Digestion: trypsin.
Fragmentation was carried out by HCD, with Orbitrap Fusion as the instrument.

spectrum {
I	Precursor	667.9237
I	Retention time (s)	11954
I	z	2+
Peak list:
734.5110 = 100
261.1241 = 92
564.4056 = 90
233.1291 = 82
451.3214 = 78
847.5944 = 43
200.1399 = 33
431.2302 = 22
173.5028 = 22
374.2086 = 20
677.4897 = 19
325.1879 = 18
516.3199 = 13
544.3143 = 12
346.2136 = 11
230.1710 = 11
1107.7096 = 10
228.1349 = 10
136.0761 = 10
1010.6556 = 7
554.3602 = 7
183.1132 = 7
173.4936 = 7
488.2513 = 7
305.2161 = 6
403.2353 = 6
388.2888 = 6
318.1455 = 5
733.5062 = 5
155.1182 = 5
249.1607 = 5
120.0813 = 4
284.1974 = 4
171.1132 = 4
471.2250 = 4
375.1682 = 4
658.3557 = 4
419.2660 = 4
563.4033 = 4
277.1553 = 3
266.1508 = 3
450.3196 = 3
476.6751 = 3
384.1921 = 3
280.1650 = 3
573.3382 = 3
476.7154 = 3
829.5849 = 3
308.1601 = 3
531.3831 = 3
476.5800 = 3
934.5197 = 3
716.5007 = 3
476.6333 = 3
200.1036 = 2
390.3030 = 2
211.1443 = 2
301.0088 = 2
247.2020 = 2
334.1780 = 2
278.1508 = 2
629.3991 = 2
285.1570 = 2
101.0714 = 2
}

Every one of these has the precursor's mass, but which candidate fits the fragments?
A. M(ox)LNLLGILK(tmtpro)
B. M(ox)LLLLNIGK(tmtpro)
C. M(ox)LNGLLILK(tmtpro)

The answer is A. Matches among the b and y ions: 9 for A, 3 for B and 6 for C.

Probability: 99%
Peak assignments:
ion	m/z
y1	451.3214
y2	564.4056
y3	677.4897
y4	734.5110
y5	847.5944
b2	261.1241
b3	375.1682
b4	488.2513
b6	658.3557
y4-H2O	716.5007
b4-NH3	471.2250
a2	233.1291
int. LG	171.1132
int. LN-CO	200.1399
int. LN	228.1349
int. LLG	284.1974
intact tag	305.2161